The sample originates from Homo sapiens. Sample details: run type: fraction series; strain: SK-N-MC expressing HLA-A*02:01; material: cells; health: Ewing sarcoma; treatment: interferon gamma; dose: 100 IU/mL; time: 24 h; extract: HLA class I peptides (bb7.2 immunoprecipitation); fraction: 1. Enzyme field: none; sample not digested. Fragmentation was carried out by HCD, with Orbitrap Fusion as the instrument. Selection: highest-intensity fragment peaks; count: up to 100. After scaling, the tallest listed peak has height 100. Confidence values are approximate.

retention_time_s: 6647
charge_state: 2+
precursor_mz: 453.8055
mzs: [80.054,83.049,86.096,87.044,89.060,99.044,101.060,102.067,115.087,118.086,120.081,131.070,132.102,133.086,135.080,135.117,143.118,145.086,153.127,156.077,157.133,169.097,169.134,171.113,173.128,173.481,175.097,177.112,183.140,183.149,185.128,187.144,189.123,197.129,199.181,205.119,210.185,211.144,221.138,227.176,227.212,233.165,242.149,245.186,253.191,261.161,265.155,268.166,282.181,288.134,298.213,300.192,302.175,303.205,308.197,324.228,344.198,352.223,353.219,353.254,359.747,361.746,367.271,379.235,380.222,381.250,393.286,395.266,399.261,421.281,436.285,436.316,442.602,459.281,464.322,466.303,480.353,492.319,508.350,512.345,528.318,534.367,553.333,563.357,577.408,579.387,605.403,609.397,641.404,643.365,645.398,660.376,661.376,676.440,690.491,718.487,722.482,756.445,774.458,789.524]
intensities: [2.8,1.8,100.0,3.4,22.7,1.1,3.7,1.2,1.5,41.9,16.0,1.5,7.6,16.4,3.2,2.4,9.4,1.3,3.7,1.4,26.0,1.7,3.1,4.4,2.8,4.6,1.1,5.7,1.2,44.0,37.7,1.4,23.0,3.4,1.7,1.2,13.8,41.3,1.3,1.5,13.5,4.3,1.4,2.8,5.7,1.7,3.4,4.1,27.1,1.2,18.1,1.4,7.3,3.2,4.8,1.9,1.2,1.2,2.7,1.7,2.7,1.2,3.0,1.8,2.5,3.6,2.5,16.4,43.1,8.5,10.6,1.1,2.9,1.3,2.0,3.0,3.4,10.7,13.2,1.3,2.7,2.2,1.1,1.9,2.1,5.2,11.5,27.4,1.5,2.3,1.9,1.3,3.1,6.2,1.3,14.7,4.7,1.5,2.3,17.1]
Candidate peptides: {"ALIPIPLAV": "near certain, 99%"}
Monoisotopic mass: 905.5950 Da
Precursor error: +1.6 ppm
Intensity explained: 68%
Cleavages seen: 7 of 8
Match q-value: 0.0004
Protein match: Lymphocyte function-associated antigen 3 (CD58, P19256)
Order not fixed by the main ion series: A1-L2
Explained peaks:
mz,ion
86.096,immonium L/I
183.149,internal IP-CO
399.261,y(4)
118.086,y(1)
211.144,internal IP
185.128,b(2)
609.397,y(6)
282.181,internal PLA
157.133,a(2)
189.123,y(2)
298.213,b(3)
789.524,b(8)
395.266,b(4)
718.487,b(7)
508.350,b(5)
605.403,b(6)
492.319,internal PIPLA
421.281,internal IPIP
308.197,internal PIP
722.482,y(7)
171.113,y(2)-H2O
381.250,y(4)-H2O
480.353,a(5)
367.271,a(4)
577.408,a(6)
324.228,internal LIP
199.181,internal LI-CO
227.176,internal LI
512.345,y(5)
690.491,a(7)